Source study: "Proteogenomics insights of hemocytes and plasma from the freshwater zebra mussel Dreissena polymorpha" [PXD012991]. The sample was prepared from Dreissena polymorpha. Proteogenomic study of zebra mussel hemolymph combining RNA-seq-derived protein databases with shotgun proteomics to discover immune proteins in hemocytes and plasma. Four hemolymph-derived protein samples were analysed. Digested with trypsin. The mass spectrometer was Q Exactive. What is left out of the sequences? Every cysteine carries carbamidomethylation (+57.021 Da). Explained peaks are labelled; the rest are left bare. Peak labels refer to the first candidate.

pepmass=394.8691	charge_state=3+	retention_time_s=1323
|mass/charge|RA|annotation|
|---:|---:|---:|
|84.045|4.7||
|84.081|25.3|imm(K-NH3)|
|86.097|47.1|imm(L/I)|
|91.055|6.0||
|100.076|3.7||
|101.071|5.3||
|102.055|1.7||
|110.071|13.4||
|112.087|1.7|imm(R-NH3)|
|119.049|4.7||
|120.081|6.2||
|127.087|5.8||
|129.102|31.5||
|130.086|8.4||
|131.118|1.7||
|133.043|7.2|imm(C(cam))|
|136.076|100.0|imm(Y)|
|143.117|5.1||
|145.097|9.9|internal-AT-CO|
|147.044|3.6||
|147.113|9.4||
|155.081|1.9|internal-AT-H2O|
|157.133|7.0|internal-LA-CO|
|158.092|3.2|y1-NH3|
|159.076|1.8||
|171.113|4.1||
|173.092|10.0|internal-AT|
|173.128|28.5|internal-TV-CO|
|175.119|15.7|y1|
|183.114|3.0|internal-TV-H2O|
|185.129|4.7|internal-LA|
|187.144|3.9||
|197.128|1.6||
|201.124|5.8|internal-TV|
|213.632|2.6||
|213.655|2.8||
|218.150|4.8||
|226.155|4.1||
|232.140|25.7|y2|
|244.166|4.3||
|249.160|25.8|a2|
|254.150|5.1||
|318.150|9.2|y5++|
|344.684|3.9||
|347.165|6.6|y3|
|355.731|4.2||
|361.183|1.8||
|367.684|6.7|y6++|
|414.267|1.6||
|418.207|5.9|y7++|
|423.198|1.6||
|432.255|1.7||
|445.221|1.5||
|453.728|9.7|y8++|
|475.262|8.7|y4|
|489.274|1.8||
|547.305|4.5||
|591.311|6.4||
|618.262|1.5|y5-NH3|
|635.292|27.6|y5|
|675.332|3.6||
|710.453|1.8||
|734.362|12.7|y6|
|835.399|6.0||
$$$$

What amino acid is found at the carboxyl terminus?
R, arginine.

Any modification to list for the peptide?
No modification to report.

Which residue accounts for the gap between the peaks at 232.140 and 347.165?
Delta = 115.025; match: aspartate (D) (residue mass 115.027).

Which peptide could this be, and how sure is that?
YLATVCKDGR
ID confidence: 99%